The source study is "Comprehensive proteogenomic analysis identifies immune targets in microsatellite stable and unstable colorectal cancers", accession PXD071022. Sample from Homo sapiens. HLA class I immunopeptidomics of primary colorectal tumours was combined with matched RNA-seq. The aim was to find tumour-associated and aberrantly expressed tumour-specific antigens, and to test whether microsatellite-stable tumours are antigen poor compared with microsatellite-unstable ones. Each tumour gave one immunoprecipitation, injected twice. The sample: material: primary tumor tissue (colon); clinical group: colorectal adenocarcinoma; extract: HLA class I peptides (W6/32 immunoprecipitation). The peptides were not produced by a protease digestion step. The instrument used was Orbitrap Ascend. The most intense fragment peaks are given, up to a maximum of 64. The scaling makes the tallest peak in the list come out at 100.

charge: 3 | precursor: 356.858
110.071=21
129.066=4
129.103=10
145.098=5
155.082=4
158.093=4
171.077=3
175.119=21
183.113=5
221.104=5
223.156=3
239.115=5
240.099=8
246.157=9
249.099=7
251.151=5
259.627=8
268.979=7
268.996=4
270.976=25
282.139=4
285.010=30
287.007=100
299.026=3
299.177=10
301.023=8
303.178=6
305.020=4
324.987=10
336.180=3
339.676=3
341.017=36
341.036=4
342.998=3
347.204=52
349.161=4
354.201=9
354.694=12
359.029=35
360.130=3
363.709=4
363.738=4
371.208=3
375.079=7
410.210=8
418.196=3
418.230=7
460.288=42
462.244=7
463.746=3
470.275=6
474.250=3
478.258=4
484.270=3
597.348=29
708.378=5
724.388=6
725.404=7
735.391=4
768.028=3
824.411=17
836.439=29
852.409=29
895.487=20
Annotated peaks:
- 175.119: y1 +R
- 246.157: y2 +A
- 347.204: y3 +T
- 460.288: y4 +I
- 597.348: y5 +H
- 299.177: y5++
- 725.404: y6 +Q
- 158.093: y1-NH3
- 708.378: y6-NH3
- 354.201: y6-H2O++
- 354.694: y6-NH3++
- 836.439: y7-NH3
- 418.230: y7-H2O++
- 110.071: imm H
Potential peptides:
1. NTQQHITAR, probability 99%
Modifications: none
Elemental formula: C43H73N17O15
Calculated mass: 1067.5472 Da
Intensity explained: 34%
Bond coverage: 6 of 8
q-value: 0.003
Protein: Cathepsin G (CTSG, P08311)
Residues: 84-92
Precursor neutral mass: 1067.552 Da